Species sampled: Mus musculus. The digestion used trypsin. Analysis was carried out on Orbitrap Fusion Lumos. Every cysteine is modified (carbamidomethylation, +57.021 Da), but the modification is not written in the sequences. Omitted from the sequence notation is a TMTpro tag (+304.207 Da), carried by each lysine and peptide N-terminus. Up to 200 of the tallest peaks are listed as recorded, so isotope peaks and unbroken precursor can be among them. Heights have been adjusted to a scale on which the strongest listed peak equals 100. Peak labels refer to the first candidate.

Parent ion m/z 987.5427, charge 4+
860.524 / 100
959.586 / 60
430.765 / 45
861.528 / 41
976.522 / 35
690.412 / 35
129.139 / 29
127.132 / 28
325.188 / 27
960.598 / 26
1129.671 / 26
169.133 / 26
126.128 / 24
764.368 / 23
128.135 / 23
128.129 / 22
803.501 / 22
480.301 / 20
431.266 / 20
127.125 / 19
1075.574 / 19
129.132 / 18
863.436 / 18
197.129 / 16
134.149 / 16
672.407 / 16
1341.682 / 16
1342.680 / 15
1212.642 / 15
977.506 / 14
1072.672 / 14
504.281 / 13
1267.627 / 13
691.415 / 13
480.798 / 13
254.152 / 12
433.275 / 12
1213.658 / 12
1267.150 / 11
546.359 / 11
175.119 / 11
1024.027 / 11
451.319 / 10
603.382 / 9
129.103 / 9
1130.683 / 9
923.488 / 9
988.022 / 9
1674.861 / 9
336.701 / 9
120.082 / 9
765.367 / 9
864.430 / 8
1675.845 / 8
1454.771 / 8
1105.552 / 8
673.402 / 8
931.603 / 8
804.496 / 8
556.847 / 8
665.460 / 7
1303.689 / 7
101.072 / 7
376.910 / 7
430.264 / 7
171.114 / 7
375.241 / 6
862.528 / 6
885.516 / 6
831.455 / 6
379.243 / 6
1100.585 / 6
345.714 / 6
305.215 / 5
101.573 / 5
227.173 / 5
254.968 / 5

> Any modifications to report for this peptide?
No.

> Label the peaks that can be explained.
860.524 (b6), 959.586 (b7), 861.528 (b6 13C), 976.522 (y8), 690.412 (b4), 129.139 (reporter), 127.132 (reporter), 325.188 (internal PVQ), 169.133 (internal PV-CO), 126.128 (reporter), 764.368 (y6), 128.135 (reporter), 128.129 (reporter), 803.501 (b5), 127.125 (reporter), 1075.574 (y9), 129.132 (reporter), 863.436 (y7), 197.129 (internal PV), 134.149 (reporter), 672.407 (b4-H2O), 1341.682 (y11), 1342.680 (y11 13C), 1212.642 (y10), 1072.672 (b8), 504.281 (y4), 691.415 (b4 13C), 433.275 (b1), 1267.150 (y23 2+), 546.359 (b2), 175.119 (y1), 603.382 (b3), 1674.861 (y14), 765.367 (y6 13C), 1454.771 (y12), 101.072 (Q immonium), 171.114 (internal LG), 375.241 (y3), 862.528 (b6 13C2), 305.215 (tag ion)

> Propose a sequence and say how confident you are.
1) QLGSLGVLGITAPVQYGGSGLGYLEHVLVMEEISR (very high, 99%)